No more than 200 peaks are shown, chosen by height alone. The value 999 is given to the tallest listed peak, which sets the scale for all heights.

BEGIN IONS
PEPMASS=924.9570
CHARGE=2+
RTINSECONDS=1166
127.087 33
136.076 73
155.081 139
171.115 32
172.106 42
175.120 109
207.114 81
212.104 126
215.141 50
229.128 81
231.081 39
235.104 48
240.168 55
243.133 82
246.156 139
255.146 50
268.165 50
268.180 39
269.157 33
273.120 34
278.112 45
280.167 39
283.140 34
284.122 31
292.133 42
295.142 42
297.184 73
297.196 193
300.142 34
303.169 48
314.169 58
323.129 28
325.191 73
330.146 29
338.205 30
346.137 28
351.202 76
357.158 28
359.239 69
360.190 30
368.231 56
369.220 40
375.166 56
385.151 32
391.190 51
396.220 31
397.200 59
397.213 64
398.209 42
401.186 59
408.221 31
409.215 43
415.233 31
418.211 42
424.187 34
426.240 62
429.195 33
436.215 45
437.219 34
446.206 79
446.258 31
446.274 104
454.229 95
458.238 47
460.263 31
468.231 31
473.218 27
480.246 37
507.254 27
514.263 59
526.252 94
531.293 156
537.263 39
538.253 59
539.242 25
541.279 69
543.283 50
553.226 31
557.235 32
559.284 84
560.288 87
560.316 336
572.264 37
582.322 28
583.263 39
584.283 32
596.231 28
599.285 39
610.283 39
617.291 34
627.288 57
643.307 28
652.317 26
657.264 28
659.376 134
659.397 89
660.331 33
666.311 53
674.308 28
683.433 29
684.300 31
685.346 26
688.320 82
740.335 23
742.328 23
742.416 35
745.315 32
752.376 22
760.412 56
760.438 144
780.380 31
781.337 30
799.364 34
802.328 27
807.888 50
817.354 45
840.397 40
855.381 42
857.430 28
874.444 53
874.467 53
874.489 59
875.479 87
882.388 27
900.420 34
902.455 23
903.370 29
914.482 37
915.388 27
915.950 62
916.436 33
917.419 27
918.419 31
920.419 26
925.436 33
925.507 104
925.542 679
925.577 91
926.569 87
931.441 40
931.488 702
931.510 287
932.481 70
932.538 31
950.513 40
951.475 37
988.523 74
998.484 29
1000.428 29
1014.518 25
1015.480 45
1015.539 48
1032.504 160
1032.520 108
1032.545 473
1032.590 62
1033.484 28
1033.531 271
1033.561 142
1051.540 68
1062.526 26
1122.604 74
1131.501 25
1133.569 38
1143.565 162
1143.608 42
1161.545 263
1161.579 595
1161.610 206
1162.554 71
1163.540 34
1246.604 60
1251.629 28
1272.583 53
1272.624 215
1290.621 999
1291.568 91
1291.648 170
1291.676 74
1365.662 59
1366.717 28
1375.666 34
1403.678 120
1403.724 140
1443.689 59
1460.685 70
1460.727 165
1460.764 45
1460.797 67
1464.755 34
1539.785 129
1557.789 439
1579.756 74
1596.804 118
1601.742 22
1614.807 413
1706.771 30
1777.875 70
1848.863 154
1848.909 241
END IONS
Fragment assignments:
- 175.12: y1
- 246.16: y2
- 359.24: y3
- 446.27: y4
- 560.32: y5
- 659.38: y6
- 760.44: y7
- 874.47: y8
- 931.49: y9
- 1032.55: y10
- 1161.58: y11
- 1290.62: y12
- 1403.72: y13
- 1460.73: y14
- 1557.79: y15
- 1614.81: y16
- 1777.88: y17
- 235.10: b2
- 292.13: b3
- 446.21: b5
- 559.28: b6
- 688.32: b7
- 918.42: b9
- 229.13: y2-NH3
- 543.28: y5-NH3
- 742.42: y7-H2O
- 857.43: y8-NH3
- 914.48: y9-NH3
- 1014.52: y10-H2O
- 1143.57: y11-H2O
- 1272.62: y12-H2O
- 1443.69: y14-NH3
- 1539.79: y15-H2O
- 1596.80: y16-H2O
- 541.28: b6-H2O
- 799.36: b8-H2O
- 900.42: b9-H2O
- 1272.58: b13-NH3
- 207.11: a2
- 418.21: a5
- 531.29: a6
- 660.33: a7
- 915.95: prec-H2O^2+
- 916.44: prec-NH3^2+
- 1848.91: prec
- 127.09: internal GP-CO
- 155.08: internal GP
- 212.10: internal GPG
- 215.14: internal LE-CO
- 243.13: internal LE
- 268.17: internal PGL
- 273.12: internal TGN
- 375.17: internal YGPG
- 429.20: internal GLEE
- 526.25: internal PGLEE
- 136.08: imm. Y
Best match: AYGPGLEETGNTVNSIAR
Match confidence: 99%
Other candidates: none
Formula: C78H125N23O29
Monoisotopic mass: 1847.9014 Da
Share of listed intensity explained: 48%
Bond coverage: 17 of 17
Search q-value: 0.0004
Precursor neutral mass: 1847.899 Da

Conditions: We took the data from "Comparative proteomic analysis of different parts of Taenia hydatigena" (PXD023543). Biological source: Taenia hydatigena. The study compares the proteomes of two parts of the larval cyst (Cysticercus tenuicollis) of the canine tapeworm Taenia hydatigena: the scolex (CS) and the cyst without the scolex (CWS). The cysts were collected from the mesentery of slaughtered sheep and profiled by label-free LC-MS/MS, with selected proteins validated by Western blotting. Enzymatic digestion was performed using trypsin. Acquisition was done on TripleTOF 5600.